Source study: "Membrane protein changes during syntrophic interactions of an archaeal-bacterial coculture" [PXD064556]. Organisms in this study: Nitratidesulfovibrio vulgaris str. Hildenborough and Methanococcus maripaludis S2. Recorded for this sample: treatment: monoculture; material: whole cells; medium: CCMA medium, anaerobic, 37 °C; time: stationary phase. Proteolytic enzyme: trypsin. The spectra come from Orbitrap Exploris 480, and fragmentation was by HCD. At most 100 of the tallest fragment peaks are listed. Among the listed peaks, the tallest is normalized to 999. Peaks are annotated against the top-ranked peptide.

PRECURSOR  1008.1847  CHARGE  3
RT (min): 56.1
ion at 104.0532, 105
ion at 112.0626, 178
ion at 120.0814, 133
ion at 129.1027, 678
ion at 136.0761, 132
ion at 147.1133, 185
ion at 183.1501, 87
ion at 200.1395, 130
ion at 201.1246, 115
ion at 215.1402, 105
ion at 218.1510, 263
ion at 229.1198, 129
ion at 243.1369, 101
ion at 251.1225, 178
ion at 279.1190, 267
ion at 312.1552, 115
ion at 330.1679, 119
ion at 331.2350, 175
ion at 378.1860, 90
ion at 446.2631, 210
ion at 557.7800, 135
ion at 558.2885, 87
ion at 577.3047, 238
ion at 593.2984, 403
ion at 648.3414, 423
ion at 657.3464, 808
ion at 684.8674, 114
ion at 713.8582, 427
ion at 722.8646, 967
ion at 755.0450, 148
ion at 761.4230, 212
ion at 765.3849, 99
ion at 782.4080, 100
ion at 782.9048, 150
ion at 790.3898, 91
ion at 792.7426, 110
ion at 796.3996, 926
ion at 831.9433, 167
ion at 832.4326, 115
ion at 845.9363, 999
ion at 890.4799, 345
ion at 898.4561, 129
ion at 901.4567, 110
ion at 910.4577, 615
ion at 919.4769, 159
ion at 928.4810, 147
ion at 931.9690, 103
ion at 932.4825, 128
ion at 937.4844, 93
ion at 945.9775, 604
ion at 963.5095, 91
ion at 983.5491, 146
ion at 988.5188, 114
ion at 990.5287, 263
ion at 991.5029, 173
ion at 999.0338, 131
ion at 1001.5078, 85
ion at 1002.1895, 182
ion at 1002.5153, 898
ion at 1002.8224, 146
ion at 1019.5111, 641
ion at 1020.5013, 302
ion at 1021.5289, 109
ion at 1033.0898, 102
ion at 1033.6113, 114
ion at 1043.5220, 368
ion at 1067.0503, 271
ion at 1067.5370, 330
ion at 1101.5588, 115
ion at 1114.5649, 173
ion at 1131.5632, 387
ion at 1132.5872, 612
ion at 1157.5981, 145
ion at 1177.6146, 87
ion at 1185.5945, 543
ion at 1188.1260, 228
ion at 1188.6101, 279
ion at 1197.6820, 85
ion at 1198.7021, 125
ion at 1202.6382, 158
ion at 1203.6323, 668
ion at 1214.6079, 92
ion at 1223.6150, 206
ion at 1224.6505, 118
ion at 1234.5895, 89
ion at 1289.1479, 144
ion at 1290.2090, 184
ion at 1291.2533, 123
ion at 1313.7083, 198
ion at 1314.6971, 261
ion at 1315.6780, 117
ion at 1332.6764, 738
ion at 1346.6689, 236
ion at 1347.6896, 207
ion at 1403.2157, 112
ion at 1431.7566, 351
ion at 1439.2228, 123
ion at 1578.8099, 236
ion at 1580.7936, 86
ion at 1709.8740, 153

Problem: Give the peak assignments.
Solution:
147.1133	y1
218.1510	y2
331.2350	y3
446.2631	y4
577.3047	y5
648.3414	y6
761.4230	y7
890.4799	y8
1019.5111	y9
1132.5872	y10
1203.6323	y11
1332.6764	y12
1431.7566	y13
1578.8099	y14
1709.8740	y15
919.4769	y16²⁺
990.5287	y18²⁺
200.1395	b2
229.1198	b5²⁺
928.4810	b9
1043.5220	b10
1114.5649	b11
557.7800	b11²⁺
1185.5945	b12
593.2984	b12²⁺
657.3464	b13²⁺
722.8646	b14²⁺
796.3996	b15²⁺
845.9363	b16²⁺
910.4577	b17²⁺
945.9775	b18²⁺
1002.5153	b19²⁺
1067.0503	b20²⁺
1131.5632	b21²⁺
1223.6150	b23²⁺
1289.1479	b24²⁺
1346.6689	b25²⁺
1403.2157	b26²⁺
129.1027	y1-H2O
201.1246	y2-NH3
1001.5078	y9-H2O
558.2885	y10-NH3²⁺
1439.2228	y27-NH3²⁺
782.4080	b8-NH3
713.8582	b14-H2O²⁺
901.4567	b17-H2O²⁺
1214.6079	b23-H2O²⁺
1157.5981	a12
1002.1895	p-H2O³⁺
215.1402	internal LE-CO
243.1369	internal LE
251.1225	internal MF-CO
279.1190	internal MF
378.1860	internal MFV
104.0532	immonium M
120.0814	immonium F

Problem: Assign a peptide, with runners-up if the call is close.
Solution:
* KAGAERVSEDAAKMFVEALEEIAMDIAK (confidence 0.99)